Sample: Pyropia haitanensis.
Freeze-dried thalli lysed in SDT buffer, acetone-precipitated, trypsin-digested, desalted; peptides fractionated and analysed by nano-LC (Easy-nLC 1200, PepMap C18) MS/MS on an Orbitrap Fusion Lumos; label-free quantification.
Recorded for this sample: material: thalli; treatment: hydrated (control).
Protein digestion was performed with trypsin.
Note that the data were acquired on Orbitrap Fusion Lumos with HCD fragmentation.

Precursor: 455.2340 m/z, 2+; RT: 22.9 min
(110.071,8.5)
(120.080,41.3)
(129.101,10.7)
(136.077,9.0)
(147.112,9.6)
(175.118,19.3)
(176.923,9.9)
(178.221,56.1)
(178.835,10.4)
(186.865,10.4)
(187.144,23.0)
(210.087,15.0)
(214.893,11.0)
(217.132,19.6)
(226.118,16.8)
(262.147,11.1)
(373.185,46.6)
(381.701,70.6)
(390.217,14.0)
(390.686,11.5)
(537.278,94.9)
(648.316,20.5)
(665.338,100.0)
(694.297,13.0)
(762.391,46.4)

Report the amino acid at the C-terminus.
Arginine, written R.

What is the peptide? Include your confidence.
FPQFQSR (confidence 0.99)

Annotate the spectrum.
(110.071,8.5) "unknown"
(120.080,41.3) "imm F"
(129.101,10.7) "unknown"
(136.077,9.0) "unknown"
(147.112,9.6) "unknown"
(175.118,19.3) "y1"
(176.923,9.9) "unknown"
(178.221,56.1) "unknown"
(178.835,10.4) "unknown"
(186.865,10.4) "unknown"
(187.144,23.0) "unknown"
(210.087,15.0) "unknown"
(214.893,11.0) "unknown"
(217.132,19.6) "a2"
(226.118,16.8) "int. PQ"
(262.147,11.1) "y2"
(373.185,46.6) "b3"
(381.701,70.6) "y6(2+)"
(390.217,14.0) "y3"
(390.686,11.5) "unknown"
(537.278,94.9) "y4"
(648.316,20.5) "b5"
(665.338,100.0) "y5"
(694.297,13.0) "unknown"
(762.391,46.4) "y6"

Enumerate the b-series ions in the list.
b3 and b5.

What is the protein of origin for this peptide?
Uncharacterized protein (I4F81_002290, A0ACC3BNZ1, Pyropia yezoensis), residues 354 to 360.

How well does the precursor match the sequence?
Since the calculated m/z is 455.2325, the error works out to +3.3 ppm.